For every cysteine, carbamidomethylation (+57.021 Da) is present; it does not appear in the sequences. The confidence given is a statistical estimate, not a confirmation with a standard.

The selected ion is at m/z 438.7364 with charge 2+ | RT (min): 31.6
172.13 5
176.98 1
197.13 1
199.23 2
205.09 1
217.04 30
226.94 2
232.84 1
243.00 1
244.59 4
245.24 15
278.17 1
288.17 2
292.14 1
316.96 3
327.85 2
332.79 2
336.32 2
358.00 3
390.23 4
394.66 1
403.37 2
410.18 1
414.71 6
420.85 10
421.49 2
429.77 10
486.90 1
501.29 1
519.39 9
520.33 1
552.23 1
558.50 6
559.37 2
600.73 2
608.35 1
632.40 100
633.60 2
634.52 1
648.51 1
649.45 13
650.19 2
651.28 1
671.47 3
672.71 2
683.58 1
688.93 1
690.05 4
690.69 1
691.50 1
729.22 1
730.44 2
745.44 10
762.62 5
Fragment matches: 390.23: y3, 519.39: y4, 632.40: y5, 316.96: y5^2+, 745.44: y6, 245.24: b2, 730.44: b6, 217.04: a2, 429.77: p-H2O^2+, 520.33: y4 isotope, 633.60: y5 isotope
Assignment: MIIEGWK (almost certain)
Modifications: none
Elemental formula: C41H65N9O10S
Monoisotopic mass: 875.4575 Da
Precursor mass error: +0.8 ppm
Matched intensity: 64%
Bond coverage: 5 of 6
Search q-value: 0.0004

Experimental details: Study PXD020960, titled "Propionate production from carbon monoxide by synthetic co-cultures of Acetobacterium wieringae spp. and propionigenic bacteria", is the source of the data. The study's record names Acetobacterium wieringae and Anaerotignum neopropionicum DSM 3847. The sample: strain: Acetobacterium wieringae strain JM + Anaerotignum neopropionicum DSM 3847; material: cell pellet; treatment: carbon monoxide with 20 mM acetate; medium: basal medium with 1 mM formate, 0.1 g/L yeast extract, 20 mM acetate, CO/N2/CO2 (50:30:20) headspace; time: day 15; extract: SDS lysate, in-gel trypsin digest; fraction: gel slice 2. Proteolysis: trypsin. The peptide ions were fragmented by CID; the mass spectrometer was LTQ Orbitrap. Expect fragment mass errors of up to 0.5 m/z.